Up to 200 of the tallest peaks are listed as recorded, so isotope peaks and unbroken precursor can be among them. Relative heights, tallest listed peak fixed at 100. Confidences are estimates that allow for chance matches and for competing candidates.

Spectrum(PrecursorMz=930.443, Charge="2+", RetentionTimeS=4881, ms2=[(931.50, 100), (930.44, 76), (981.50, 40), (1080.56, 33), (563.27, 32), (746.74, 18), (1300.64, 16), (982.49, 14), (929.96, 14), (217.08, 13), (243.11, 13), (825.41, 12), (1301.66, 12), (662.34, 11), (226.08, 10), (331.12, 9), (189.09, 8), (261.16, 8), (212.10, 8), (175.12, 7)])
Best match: SENQTGYVGVYVNTSNK (very strong, 99%)
Modifications: none | Chemical formula: C79H122N22O30 | Monoisotopic mass: 1858.8697 Da | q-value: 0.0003 | Residues whose order the peaks leave open: S1-E2, Q4-T5, G6-Y7, G9-V10, N13-S15, N16-K17
What each peak is: a2 189.09, b2 217.08, NQ internal 243.11, y2 261.16, b3 331.12, y5 563.27, y6 662.34, y7 825.41, p^2 930.44, y9 981.50, y10 1080.56, y12 1300.64

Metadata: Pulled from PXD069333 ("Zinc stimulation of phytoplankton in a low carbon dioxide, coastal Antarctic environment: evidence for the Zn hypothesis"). Digestion: trypsin. Spectra were acquired on Orbitrap Fusion.